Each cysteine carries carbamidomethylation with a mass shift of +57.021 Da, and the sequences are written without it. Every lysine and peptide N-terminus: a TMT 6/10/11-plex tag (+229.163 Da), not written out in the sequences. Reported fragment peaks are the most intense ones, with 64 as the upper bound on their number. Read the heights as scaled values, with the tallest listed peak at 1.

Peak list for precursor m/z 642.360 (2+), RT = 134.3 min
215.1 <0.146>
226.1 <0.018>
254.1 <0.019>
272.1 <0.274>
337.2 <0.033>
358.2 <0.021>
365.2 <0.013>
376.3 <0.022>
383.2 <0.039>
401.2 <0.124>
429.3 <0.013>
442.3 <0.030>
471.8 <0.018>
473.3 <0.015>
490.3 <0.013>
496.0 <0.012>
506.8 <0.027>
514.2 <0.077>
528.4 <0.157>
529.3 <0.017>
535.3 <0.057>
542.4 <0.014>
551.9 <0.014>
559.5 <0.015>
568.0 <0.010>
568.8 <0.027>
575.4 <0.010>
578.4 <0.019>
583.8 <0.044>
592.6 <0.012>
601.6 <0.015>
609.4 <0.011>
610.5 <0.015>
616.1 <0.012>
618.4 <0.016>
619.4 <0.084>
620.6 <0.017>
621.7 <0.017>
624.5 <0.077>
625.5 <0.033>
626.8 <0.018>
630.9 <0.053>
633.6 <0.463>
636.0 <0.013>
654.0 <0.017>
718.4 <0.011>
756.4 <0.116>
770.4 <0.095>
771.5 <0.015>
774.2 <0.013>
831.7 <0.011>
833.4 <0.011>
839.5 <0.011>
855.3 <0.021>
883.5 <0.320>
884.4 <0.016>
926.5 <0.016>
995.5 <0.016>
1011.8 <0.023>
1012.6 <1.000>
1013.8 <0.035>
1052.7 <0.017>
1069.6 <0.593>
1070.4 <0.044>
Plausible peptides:
1) QAVNQLEGPV: 99%
Modified residues: only the fixed ones | Explained intensity: 78% | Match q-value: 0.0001 | Protein match: Selenocysteine lyase (Scly, Q68FT9) | Measured neutral mass: 1282.705 Da
Peak annotations: 215.1 y2+ | 272.1 y3+ | 358.2 b1+ | 383.2 y4-H2O+ | 401.2 y4+ | 514.2 y5+ | 528.4 b3+ | 529.3 b3+ isotope | 633.6 precursor-H2O++ | 756.4 y7+ | 770.4 b5+ | 771.5 b5+ isotope | 855.3 y8+ | 883.5 b6+ | 884.4 b6+ isotope | 1012.6 b7+ | 1013.8 b7+ isotope | 1069.6 b8+ | 1070.4 b8+ isotope

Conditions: The sample comes from Rattus norvegicus. Sample details: strain: Han Wistar (RjHan:WI); time: 12 weeks on diet; diet: CDAA and CSAA animals mixed in one TMT plex. Proteins were digested with trypsin. The spectra come from Orbitrap Fusion Lumos, and fragmentation was by CID. Fragment m/z values are accurate only to about 0.5.